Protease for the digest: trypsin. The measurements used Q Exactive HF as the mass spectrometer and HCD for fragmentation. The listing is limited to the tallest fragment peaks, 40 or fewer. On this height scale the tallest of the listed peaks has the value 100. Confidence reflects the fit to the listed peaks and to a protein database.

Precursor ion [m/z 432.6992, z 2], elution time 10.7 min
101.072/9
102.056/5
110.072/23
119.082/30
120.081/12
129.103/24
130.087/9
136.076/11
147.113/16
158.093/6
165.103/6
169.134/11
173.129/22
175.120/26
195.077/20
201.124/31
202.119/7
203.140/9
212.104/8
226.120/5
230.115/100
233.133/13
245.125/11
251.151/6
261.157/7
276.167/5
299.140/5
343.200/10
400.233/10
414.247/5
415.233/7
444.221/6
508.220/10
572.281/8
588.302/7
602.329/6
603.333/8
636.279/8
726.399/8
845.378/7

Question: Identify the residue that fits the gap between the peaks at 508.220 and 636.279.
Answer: Taking the difference yields 128.059, in agreement with glutamine (Q), residue mass 128.059.

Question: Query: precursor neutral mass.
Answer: The value is 863.384 Da, the product of (m/z − 1.00728) and 2.

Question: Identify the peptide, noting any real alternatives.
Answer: DLQAM[+15.9949]DR
Confidence: 0.98

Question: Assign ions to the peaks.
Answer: y1 at 175.120, y4 at 508.220, y5 at 636.279, y1-NH3 at 158.093, y4-CH4SO at 444.221, y5-CH4SO at 572.281, a2 at 201.124, imm(Q) at 101.072

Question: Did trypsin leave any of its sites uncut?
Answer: Missed cleavages: none.